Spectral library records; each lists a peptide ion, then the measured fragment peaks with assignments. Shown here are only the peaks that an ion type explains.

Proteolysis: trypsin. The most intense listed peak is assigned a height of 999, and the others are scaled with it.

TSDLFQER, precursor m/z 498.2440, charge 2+
102.054 119 imm. E
120.081 411 imm. F
161.092 445 a2
175.118 368 y1
189.085 224 b2
415.197 75 y3-NH3
432.221 266 y3
579.289 743 y4
675.342 76 y5-NH3
692.372 644 y5
807.400 999 y6
876.421 83 y7-H2O
894.431 380 y7
Assignment confidence: 0.99

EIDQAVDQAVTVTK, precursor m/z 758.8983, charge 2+
129.101 999 y1-H2O
215.139 167 a2
248.161 66 y2
315.132 67 internal-DQA
340.153 63 b3-H2O
347.225 30 y3
414.201 44 internal-DQAV
448.277 99 y4
468.208 51 b4-H2O
539.245 53 b5-H2O
547.343 37 y5
557.254 33 b5
618.385 43 y6
729.421 24 y7-NH3
746.443 43 y7
861.468 209 y8
960.538 169 y9
1031.574 141 y10
1141.629 17 y11-H2O
1159.626 19 y11
1274.659 70 y12
Assignment confidence: 0.99

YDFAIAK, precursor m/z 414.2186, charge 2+
120.081 252 imm. F
129.102 999 y1-H2O
136.075 752 imm. Y
218.149 170 y2
279.097 64 b2
334.140 131 internal-DFA
402.272 60 y4
549.340 89 y5
664.364 143 y6
Assignment confidence: 0.95

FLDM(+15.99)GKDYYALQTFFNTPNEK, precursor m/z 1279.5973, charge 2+
120.080 158 imm. F
129.102 343 y1-H2O
212.103 80 internal-PN
233.165 97 a2
341.144 119 internal-PNE
376.189 133 b3
470.229 96 y4-NH3
487.251 999 y4
588.300 280 y5
644.342 104 b6-CH4SO
702.341 260 y6
708.339 92 b6
759.365 169 b7-CH4SO
805.353 91 b7-H2O
823.372 185 b7
831.394 69 y7-H2O
849.408 357 y7
922.432 140 b8-CH4SO
958.429 89 a8
986.437 141 b8
996.477 331 y8
1079.507 72 y9-H2O
1085.501 130 b9-CH4SO
1097.525 393 y9
1149.505 194 b9
1156.536 110 b10-CH4SO
1220.531 127 b10
1225.583 335 y10
1333.612 114 b11
1338.667 266 y11
1409.705 360 y12
1572.769 171 y13
1735.839 94 y14
Assignment confidence: 0.99